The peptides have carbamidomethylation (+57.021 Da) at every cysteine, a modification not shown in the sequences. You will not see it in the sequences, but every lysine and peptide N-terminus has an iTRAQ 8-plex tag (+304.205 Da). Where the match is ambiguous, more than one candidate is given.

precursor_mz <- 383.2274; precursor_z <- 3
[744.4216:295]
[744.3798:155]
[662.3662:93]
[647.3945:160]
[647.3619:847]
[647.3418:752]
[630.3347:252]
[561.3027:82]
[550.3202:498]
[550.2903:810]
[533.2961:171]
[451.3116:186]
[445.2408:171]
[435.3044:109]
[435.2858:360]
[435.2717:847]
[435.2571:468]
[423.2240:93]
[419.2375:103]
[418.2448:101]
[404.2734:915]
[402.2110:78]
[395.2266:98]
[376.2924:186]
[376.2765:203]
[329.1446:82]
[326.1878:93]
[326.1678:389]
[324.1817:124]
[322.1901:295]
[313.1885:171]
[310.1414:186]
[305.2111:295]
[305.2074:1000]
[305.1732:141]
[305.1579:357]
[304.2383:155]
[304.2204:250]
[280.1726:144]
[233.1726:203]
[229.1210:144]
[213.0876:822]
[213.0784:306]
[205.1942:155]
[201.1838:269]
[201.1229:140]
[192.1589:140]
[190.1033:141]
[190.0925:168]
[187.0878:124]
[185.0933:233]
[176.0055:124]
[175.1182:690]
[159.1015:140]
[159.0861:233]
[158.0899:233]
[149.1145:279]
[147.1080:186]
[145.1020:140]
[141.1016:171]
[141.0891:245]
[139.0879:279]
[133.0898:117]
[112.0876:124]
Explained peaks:
y1	175.1182
y2	322.1901
y3	435.2717
y4	550.2903
y5	647.3418
y5++	324.1817
b1	404.2734
y1-NH3	158.0899
y2-NH3	305.1579
y3-NH3	418.2448
y5-NH3	630.3347
a1	376.2924
internal-PDL	326.1678
internal-PPDL	423.2240
imm(R-NH3)	112.0876
intact tag	305.2111
First choice: VPPDLFR (prob. 99%)
Calculated mass: 1146.6704 Da
Explained intensity: 37%
Backbone bonds with an ion: 6 of 6
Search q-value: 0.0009
From protein: POPDC1-3 domain-containing protein (BVES, A0ABI7VWB8)
Residues: 137-143
Precursor neutral mass: 1146.660 Da

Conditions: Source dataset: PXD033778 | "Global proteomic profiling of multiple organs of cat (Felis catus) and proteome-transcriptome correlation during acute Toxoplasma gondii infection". Organism(s): Felis catus. Recorded for this sample: time: 7 days post-infection. Enzymatic digestion was performed using trypsin. For these measurements the instrument was TripleTOF 5600.